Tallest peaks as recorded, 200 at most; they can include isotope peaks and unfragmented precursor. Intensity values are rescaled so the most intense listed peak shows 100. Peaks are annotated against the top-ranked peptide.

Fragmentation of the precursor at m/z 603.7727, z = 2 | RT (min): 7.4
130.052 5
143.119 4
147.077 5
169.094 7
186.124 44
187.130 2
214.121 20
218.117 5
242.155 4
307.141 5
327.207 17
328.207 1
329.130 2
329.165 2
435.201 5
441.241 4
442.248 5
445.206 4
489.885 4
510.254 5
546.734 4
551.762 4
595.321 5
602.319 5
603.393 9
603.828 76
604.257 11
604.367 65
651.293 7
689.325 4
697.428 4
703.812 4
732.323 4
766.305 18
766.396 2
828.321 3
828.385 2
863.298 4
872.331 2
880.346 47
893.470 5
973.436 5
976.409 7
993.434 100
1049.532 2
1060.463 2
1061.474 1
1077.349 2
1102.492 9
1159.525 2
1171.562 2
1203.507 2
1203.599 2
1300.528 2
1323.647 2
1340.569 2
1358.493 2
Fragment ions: 307.14 [y2], 435.20 [y3], 766.31 [y6], 880.35 [y7], 993.43 [y8], 214.12 [b2], 327.21 [b3], 441.24 [b4], 976.41 [y8-17], 186.12 [a2]
Top hit: NVLNDSEQC[Carbamidomethyl]K
Conf.: 99%
Molecular formula: C47H79N15O20S | Monoisotopic mass: 1205.5347 Da | Mass error: -3.2 ppm | Cleavages seen: 5 of 9 | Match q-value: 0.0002 | Observed mass: 1205.531 Da

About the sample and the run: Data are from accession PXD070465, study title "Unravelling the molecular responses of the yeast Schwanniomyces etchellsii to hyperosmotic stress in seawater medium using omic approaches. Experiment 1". Recorded for this sample: organism: Schwanniomyces etchellsii; strain: CECT 11406; material: yeast cells. Digestion: trypsin. Which instrument? TripleTOF 6600+.